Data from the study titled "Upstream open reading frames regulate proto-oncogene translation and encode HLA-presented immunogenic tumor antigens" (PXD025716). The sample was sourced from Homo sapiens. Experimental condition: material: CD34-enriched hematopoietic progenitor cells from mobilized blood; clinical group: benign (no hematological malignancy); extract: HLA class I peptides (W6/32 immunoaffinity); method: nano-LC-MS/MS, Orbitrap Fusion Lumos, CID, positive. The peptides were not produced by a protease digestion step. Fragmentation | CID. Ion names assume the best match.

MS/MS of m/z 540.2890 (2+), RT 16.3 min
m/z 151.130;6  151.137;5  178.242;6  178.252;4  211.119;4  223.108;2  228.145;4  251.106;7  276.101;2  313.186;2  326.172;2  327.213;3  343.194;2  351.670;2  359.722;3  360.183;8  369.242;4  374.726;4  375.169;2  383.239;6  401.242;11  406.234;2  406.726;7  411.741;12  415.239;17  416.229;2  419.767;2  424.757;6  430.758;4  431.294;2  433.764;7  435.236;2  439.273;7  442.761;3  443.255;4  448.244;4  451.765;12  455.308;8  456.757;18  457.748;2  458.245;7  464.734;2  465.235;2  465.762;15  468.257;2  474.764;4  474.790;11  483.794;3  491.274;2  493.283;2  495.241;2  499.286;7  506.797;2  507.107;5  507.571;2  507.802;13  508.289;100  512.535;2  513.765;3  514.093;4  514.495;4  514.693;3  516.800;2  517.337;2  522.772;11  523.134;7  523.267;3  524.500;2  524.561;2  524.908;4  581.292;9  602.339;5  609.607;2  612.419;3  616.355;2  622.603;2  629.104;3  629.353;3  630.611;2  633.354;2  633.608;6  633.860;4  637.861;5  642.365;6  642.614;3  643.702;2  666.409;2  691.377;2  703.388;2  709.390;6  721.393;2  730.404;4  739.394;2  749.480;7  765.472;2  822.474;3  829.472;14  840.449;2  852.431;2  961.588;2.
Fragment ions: 251.106 is y2 +TM | 852.431 is y7 | 228.145 is b2 +AR | 327.213 is b3 +V | 455.308 is b4 +K | 602.339 is b5 +M[Oxidation] | 730.404 is b6 +Q | 829.472 is b7 +V | 415.239 is b7++ | 465.762 is b8++ +T | 211.119 is b2-NH3 | 666.409 is b6-CH4SO | 765.472 is b7-CH4SO | 406.234 is b7-H2O++ | 406.726 is b7-NH3++ | 456.757 is b8-H2O++ | 508.289 is prec-CH4SO++
Peptide: ARVKM[Oxidation]QVTM
Certainty: 99%
Formula: C44H82N14O13S2
Mass error: +0.7 ppm
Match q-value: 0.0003
Neutral mass: 1078.563 Da